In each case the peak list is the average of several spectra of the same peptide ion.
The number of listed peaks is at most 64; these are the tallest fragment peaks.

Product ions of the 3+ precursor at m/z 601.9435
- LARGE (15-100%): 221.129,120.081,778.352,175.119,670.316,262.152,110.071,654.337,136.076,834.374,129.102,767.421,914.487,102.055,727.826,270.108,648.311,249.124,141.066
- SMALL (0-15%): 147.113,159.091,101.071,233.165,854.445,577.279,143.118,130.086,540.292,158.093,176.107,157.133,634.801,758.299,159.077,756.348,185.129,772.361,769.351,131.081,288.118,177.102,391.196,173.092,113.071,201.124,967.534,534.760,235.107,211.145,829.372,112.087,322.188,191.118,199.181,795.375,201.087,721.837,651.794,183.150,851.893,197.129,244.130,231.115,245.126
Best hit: TFTDAAEVIGEAWESR + a sodium ion in place of a proton (+21.982 Da) (site open)
Chance of being right: 0.99
Not ruled out: nothing close
From protein: Methionine--tRNA ligase (metG, P00959)
Marked peaks: 102.055 (imm(E)); 112.087 (imm(R-NH3)); 120.081 (imm(F)); 158.093 (y1-NH3); 159.091 (imm(W)); 173.092 (internal EA-CO); 175.119 (y1); 201.087 (internal EA); 221.129 (a2); 231.115 (b2-H2O); 245.126 (y2-NH3); 249.124 (b2); 262.152 (y2); 270.108 (internal TDA-H2O); 288.118 (internal TDA); 391.196 (y3); 577.279 (y4); 634.801 (y11^2); 648.311 (y5); 670.316 (y12^2); 727.826 (y13^2); 758.299 (b7); 769.351 (y14-H2O^2); 778.352 (y14^2); 834.374 (y7); 851.893 (y15^2)

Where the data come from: The biological material was derived from Escherichia coli. Fragmented using HCD.